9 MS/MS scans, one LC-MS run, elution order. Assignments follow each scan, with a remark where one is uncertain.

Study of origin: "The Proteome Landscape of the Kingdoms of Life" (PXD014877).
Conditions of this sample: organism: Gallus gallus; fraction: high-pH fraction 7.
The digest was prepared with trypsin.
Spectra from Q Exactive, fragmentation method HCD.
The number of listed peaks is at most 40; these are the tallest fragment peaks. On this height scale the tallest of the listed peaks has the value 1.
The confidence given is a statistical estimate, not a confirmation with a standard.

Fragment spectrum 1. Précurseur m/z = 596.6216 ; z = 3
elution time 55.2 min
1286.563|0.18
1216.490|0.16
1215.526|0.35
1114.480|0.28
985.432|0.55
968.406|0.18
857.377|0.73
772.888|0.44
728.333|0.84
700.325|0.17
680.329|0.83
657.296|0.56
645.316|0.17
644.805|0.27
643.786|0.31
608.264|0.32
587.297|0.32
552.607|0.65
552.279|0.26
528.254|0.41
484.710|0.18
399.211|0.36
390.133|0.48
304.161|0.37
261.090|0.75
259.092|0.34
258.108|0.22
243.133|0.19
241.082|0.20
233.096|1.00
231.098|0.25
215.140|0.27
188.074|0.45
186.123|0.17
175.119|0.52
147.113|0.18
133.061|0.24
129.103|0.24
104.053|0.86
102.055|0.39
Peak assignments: 175.119 y1, 304.161 y2, 587.297 y9++, 644.805 y10++, 680.329 y11++, 772.888 y12++, 102.055 E immonium
First choice: DQK[+57.0215]ADQDRLDLEER
Match confidence: possible

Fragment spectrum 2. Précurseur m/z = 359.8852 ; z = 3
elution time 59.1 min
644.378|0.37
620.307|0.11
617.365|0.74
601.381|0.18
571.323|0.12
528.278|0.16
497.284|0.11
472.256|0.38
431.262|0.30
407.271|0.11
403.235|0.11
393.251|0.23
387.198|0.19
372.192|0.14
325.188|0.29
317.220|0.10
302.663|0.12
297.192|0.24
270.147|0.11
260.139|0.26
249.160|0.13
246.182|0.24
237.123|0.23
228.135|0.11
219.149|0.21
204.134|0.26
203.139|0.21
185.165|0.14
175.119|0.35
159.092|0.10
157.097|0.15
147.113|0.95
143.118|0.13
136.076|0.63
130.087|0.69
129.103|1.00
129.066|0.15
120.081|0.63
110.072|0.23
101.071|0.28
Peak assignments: 175.119 y1, 601.381 y4, 407.271 y6++, 644.378 b5-H2O, 237.123 a2, 101.071 Q immonium, 136.076 Y immonium
First choice: TYLVK[+57.0215]QIR
Match confidence: possible
Runners-up: KASRELFVK - unlikely
More than one peptide fits the precursor and some of the fragments.

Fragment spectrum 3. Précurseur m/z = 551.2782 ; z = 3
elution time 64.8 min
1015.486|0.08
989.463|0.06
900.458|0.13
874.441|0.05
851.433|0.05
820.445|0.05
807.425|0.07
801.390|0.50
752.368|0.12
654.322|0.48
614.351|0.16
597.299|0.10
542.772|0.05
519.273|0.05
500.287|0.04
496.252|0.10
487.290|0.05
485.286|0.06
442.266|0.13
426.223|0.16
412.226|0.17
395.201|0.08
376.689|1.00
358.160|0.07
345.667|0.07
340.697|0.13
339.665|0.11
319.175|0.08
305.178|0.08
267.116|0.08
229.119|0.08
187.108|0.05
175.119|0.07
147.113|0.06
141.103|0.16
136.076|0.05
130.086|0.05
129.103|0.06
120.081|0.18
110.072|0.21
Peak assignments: 175.119 y1, 395.201 y3, 496.252 y4, 597.299 y5, 654.322 y6, 801.390 y7, 900.458 y8, 1015.486 y9, 500.287 b4, 319.175 b5++, 752.368 b6, 376.689 b6++, 851.433 b7, 426.223 b7++, 110.072 H immonium, 120.081 F immonium, 136.076 Y immonium
First choice: K[+57.0215]NISHDVFGTTYGR
Match confidence: unlikely
Runners-up: KNISH[+57.0215]DVFGTTYGR - unlikely; [+57.0215]-KNISHDVFGTTYGR - unlikely
The fragments leave the site open.

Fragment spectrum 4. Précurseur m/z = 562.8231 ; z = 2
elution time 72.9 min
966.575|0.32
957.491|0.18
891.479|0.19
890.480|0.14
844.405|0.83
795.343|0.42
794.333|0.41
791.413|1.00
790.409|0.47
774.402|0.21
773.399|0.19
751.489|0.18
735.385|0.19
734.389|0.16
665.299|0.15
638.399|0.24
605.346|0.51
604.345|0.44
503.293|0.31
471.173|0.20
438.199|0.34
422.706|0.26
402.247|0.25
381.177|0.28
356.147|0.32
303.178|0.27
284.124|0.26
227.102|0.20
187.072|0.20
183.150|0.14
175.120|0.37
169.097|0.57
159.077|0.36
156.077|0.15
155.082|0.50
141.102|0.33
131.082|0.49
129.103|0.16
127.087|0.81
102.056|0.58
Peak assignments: 638.399 y5, 751.489 y6, 966.575 y9, 159.077 b2, 129.103 y1-H2O, 131.082 a2
First choice: SAGGTLIQHLK
Match confidence: possible

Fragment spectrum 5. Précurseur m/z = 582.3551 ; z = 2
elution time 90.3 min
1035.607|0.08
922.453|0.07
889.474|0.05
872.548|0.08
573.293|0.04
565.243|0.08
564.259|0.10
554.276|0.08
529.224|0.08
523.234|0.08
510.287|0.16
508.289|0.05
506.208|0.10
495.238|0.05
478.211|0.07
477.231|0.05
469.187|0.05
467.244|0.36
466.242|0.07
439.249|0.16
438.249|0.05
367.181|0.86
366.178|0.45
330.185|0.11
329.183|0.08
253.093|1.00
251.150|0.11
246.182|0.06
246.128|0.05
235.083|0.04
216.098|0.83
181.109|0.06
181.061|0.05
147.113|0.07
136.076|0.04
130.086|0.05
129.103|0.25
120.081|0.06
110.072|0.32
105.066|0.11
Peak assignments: 147.113 y1, 246.182 y2, 872.548 y8, 1035.607 y9, 129.103 y1-H2O, 130.086 y1-NH3, 573.293 b5-H2O, 136.076 Y immonium
First choice: KYEAVITIVK
Match confidence: unlikely

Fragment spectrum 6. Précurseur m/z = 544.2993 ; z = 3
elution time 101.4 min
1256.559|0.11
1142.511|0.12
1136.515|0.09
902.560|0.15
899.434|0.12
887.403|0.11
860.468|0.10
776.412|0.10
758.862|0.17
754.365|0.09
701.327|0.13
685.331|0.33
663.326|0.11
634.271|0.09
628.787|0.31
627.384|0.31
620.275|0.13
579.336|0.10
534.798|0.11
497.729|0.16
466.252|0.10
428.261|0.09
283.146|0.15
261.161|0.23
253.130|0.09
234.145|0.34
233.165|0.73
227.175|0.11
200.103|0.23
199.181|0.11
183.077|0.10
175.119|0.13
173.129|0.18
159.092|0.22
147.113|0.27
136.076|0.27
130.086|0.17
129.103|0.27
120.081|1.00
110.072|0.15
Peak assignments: 175.119 y1, 466.252 y4, 579.336 y5, 902.560 y8, 200.103 b2, 183.077 b2-NH3, 253.130 b3-H2O, 110.072 H immonium
First choice: AQAQIGC[+57.0215]PIIIHPGR
Match confidence: probable

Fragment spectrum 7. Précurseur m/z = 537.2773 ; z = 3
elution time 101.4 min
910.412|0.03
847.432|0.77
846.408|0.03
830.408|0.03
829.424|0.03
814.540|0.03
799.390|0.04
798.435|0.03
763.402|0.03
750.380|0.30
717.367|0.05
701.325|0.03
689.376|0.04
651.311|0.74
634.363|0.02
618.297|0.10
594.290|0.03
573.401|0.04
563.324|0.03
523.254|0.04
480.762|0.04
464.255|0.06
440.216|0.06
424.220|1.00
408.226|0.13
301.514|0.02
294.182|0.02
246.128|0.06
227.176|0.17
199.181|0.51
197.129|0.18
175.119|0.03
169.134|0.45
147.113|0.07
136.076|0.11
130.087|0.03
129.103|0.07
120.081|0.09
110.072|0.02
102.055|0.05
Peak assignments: 147.113 y1, 464.255 y4, 563.324 y5, 634.363 y6, 763.402 y7, 618.297 b5, 717.367 b6, 846.408 b7, 129.103 y1-H2O, 130.087 y1-NH3, 689.376 a6, 102.055 E immonium, 136.076 Y immonium
First choice: RPSYNVEEAVGM[+15.9949]LK with an M+1 precursor
Match confidence: probable

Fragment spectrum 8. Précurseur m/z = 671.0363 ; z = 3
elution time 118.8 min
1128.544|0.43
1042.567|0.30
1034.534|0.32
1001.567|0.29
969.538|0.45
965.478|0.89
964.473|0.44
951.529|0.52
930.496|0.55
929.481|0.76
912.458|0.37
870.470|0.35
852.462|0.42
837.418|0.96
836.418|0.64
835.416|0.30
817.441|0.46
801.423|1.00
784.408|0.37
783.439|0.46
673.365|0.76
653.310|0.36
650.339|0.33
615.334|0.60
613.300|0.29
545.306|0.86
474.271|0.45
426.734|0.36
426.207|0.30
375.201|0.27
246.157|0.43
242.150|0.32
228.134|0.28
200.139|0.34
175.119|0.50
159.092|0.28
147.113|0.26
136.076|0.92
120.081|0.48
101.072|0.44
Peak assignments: 175.119 y1, 246.157 y2, 375.201 y3, 474.271 y4, 545.306 y5, 673.365 y6, 801.423 y7, 929.481 y8, 1042.567 y9, 228.134 b2, 783.439 b6, 870.470 b7, 969.538 b8, 912.458 y8-NH3, 852.462 b7-H2O, 426.734 b7-H2O++, 951.529 b8-H2O, 200.139 a2, 242.150 internal QI, 101.072 Q immonium
First choice: NLEK[+57.0215]QISVLQQQAVEAR
Match confidence: likely
Runners-up: NLE[+57.0215]KQISVLQQQAVEAR - unlikely
The fragments leave the site open.

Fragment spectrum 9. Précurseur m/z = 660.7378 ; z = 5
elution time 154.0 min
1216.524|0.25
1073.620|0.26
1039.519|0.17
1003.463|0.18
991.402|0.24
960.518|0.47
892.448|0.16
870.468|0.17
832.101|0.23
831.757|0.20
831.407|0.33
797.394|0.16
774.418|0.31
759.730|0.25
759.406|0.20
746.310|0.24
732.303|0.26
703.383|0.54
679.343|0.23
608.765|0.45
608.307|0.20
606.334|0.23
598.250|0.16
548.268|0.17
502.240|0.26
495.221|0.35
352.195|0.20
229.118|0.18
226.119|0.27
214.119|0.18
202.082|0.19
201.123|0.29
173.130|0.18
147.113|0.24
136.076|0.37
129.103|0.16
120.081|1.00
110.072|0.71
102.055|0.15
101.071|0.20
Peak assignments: 147.113 y1, 606.334 y5, 703.383 y6, 352.195 y6++, 774.418 y7, 960.518 y9, 1073.620 y10, 759.406 y21+++, 229.118 b2, 495.221 b4, 608.307 b5, 679.343 b6, 129.103 y1-H2O, 201.123 a2, 101.071 Q immonium, 102.055 E immonium, 110.072 H immonium
First choice: LDEHIAQSELTSHVC[+57.0215]ASPLHLSVAPSVC[+57.0215]LK with an M+1 precursor
Match confidence: probable